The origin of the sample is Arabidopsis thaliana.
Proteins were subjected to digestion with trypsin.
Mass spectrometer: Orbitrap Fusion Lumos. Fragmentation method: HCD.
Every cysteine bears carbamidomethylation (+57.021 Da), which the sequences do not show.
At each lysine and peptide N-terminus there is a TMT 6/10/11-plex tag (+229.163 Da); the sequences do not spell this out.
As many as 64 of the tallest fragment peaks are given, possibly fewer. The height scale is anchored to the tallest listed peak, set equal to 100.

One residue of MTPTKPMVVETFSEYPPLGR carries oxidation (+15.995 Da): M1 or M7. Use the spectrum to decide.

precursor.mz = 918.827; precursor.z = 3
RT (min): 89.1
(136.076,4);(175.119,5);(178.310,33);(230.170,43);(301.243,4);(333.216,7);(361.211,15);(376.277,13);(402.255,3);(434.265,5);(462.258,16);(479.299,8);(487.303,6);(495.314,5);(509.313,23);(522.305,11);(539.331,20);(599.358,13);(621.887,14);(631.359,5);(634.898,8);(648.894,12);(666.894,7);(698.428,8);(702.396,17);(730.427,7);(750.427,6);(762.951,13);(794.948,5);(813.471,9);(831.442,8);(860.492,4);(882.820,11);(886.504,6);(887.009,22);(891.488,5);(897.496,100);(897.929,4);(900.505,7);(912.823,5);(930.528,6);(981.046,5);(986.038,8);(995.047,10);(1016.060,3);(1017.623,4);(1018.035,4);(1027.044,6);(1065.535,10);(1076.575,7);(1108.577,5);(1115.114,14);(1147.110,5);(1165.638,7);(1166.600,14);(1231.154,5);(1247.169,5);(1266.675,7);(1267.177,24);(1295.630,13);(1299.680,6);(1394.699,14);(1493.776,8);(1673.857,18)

The answer is M7, corresponding to MTPTKPM(ox)VVETFSEYPPLGR. b(1) at 361.211, b(2) at 462.258 and b(5)^2 at 509.313 will fit M7 but will not fit M1.

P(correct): 99%
Identified fragments: immonium Y = 136.076, y(1) = 175.119, tag ion = 230.170, a(1) = 333.216, b(1) = 361.211, a(2) = 434.265, b(2) = 462.258, b(5)^2 = 509.313, y(5)-NH3 = 522.305, y(5) = 539.331, b(7)^2 = 631.359, y(6) = 702.396, b(9)^2 = 730.427, b(10)^2 = 794.948, y(7) = 831.442, parent-CH4SO^3 = 897.496, parent-H2O^3 = 912.823, b(5) = 1017.623, b(14)-H2O^2 = 1018.035, b(14)^2 = 1027.044, y(9) = 1065.535, b(15)^2 = 1108.577, y(18)-CH4SO^2 = 1115.114, y(18)^2 = 1147.110, y(11) = 1295.630, y(12) = 1394.699, y(13) = 1493.776, y(15)-CH4SO = 1673.857